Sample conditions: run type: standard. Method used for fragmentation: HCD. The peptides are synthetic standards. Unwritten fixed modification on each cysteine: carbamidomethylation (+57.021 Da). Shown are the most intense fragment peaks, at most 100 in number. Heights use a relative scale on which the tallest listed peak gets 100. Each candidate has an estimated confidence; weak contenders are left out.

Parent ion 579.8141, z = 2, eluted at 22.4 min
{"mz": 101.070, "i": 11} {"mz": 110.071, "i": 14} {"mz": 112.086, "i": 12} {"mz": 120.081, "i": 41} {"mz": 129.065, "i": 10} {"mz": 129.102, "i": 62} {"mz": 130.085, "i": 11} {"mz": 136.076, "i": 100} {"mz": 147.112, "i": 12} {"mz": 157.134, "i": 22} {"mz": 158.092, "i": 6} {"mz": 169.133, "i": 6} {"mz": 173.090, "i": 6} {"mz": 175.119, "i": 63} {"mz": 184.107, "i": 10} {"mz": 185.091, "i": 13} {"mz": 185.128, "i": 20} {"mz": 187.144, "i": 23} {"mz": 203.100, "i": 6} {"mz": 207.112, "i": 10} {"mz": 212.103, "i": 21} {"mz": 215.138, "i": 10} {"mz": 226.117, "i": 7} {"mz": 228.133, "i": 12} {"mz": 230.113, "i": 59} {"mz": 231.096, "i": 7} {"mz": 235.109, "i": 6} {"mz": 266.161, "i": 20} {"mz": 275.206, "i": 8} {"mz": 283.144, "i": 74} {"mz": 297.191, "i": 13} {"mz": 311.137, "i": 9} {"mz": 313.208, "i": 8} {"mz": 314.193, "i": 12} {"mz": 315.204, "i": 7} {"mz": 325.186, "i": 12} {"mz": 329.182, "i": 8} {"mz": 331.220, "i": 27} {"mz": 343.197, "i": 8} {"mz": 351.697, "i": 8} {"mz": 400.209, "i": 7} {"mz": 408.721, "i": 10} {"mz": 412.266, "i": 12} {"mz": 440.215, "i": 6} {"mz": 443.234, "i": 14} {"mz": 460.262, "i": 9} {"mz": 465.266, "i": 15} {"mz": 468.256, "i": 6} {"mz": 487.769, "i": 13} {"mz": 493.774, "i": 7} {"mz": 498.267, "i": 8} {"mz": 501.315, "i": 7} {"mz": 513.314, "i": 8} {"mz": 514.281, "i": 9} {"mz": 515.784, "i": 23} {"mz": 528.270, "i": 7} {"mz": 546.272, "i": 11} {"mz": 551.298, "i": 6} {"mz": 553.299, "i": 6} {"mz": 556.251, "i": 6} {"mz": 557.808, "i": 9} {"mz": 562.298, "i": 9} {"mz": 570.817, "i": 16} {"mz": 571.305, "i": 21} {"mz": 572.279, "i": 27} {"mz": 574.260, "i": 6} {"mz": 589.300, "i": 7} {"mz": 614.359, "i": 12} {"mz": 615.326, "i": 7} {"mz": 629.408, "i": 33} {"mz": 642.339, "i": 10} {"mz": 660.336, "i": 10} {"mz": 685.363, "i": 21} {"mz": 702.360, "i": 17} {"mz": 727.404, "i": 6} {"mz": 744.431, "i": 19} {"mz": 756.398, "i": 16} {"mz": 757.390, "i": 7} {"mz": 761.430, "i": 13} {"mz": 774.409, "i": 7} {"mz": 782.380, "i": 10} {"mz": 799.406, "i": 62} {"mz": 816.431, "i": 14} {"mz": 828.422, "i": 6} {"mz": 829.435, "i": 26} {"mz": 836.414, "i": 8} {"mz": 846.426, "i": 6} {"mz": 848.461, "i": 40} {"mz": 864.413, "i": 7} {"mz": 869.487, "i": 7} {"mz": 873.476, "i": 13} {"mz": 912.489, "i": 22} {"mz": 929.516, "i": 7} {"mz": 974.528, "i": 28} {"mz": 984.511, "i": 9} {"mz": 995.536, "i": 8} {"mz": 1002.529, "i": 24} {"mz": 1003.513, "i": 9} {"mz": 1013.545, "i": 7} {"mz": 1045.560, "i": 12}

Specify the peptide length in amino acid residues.
It has 10 residues.

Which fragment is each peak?
  101.070 a2
  112.086 immonium R-NH3
  129.065 b2
  158.092 y1-NH3
  175.119 y1
  212.103 b3-H2O
  230.113 b3
  313.208 y2-H2O
  314.193 y2-NH3
  315.204 a4
  325.186 b4-H2O
  329.182 internal TLN
  331.220 y2
  343.197 b4
  351.697 y5^2
  400.209 y6-NH3^2
  408.721 y6^2
  440.215 b5-NH3
  443.234 y3-NH3
  460.262 y3
  465.266 y7^2
  515.784 y8^2
  551.298 y9^2
  553.299 b6-NH3
  571.305 precursor-NH3^2
  572.279 y4-NH3
  589.300 y4
  685.363 y5-NH3
  799.406 y6-NH3
  816.431 y6
  912.489 y7-NH3
  929.516 y7
  984.511 b9
  1013.545 y8-NH3

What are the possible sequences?
GATLNLEERR
Confidence: near certain

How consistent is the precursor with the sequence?
Calculation gives m/z 579.8149, hence an error of -1.4 ppm.

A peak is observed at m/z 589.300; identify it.
That's y4 at m/z 589.300, in other words the last 4 residues (EERR), charge 1+.